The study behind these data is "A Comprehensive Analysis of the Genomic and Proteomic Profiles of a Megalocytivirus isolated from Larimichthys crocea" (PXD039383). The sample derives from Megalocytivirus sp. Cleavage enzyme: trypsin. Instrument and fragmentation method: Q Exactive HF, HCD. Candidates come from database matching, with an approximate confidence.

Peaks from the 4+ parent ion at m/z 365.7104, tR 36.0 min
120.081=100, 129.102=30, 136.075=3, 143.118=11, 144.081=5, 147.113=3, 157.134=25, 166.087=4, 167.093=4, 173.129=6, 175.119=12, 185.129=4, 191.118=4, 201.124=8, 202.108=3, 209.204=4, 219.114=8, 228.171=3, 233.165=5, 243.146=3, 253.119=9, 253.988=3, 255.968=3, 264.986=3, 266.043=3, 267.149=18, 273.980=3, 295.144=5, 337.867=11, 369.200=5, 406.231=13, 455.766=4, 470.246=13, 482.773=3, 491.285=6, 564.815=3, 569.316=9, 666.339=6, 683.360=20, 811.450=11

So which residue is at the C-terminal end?
Arginine, R.

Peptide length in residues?
Its length is 12 residues.

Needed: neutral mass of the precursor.
The m/z less the proton mass (1.00728), all multiplied by 4, is 1458.812 Da.

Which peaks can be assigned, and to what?
175.119 is y1 | 369.200 is y2 | 470.246 is y3 | 569.316 is y4 | 683.360 is y5 | 811.450 is y6 | 406.231 is y6^2+ | 455.766 is y7^2+ | 491.285 is y8^2+ | 564.815 is y9^2+ | 185.129 is b2 | 666.339 is y5-NH3 | 482.773 is y8-NH3^2+ | 157.134 is a2 | 173.129 is internal-VT-CO | 191.118 is internal-FA-CO | 201.124 is internal-VT | 219.114 is internal-FA | 228.171 is internal-VK | 243.146 is internal-KN | 267.149 is internal-FF-CO | 295.144 is internal-FF | 120.081 is imm(F)

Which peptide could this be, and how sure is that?
ALFFAVKNVTH[+57.0215]R
Probability: 90%

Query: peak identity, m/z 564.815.
Ion y9^2+ is the peak at m/z 564.815: the last 9 residues (FAVKNVTHR), charge 2+.